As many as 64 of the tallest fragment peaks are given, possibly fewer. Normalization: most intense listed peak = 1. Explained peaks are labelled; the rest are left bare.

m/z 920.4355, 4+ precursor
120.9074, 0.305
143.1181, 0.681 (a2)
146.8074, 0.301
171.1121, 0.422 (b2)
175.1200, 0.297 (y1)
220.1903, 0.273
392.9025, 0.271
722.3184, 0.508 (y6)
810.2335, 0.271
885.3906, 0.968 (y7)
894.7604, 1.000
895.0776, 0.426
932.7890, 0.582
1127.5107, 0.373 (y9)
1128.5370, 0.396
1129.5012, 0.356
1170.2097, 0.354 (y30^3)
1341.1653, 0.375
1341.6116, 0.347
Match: AVTDSDTEVRHDRENKPGVSNLMEIYNC(+71.04)TTGR
Reliability: 0.35
Competing matches: anything else (prob. 0.65)
Precursor neutral mass: 3677.713 Da

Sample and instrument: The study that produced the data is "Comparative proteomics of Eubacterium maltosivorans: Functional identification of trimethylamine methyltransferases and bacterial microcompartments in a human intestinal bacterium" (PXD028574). The sample was obtained from Eubacterium maltosivorans. Proteolysis was carried out with trypsin. The spectra come from Orbitrap Exploris 480, and fragmentation was by HCD.